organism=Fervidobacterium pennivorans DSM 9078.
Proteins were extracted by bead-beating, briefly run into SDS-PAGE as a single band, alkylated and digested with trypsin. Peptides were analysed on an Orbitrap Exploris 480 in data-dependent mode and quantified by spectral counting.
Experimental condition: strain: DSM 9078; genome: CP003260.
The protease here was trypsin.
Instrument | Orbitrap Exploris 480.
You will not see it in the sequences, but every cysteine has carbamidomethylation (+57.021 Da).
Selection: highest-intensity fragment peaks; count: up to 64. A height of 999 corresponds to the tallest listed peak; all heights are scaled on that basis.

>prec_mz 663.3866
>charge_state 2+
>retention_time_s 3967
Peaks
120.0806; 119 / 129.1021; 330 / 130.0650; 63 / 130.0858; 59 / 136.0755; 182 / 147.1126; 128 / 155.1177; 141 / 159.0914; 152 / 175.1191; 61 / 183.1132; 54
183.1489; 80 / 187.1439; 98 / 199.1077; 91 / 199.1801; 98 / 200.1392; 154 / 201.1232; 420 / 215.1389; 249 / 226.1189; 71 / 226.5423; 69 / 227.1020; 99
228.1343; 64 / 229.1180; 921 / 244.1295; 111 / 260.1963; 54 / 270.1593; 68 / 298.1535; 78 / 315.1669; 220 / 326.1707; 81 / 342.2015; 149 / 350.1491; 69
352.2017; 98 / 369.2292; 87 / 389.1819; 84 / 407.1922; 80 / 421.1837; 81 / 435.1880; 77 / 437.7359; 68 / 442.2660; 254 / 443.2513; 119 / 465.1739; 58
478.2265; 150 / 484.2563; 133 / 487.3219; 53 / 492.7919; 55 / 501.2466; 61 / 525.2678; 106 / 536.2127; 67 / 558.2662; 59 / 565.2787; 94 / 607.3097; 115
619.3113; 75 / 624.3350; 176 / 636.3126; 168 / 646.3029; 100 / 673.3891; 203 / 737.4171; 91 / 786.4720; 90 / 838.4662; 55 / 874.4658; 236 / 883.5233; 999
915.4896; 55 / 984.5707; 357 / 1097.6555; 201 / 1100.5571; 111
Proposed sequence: VEITPLGEQVIK
P(correct): 0.99
Close rivals: none close
Formula: C60H104N14O19
Theoretical neutral mass: 1324.7602 Da
Precursor error: -1.2 ppm
Organism: Fervidobacterium pennivorans
Neutral mass: 1324.759 Da
Residues the ladder does not order: V1-E2, G7-E8, Q9-V10
Annotated peaks: 147.11 is y1, 260.20 is y2, 487.32 is y4, 673.39 is y6, 786.47 is y7, 883.52 is y8, 442.27 is y8++, 984.57 is y9, 492.79 is y9++, 1097.66 is y10, 229.12 is b2, 342.20 is b3, 443.25 is b4, 129.10 is y1-H2O, 130.09 is y1-NH3, 201.12 is a2, 187.14 is internal IT-CO, 199.11 is internal TP, 200.14 is internal QV-CO, 215.14 is internal IT, 228.13 is internal QV, 525.27 is internal PLGEQ, 624.34 is internal PLGEQV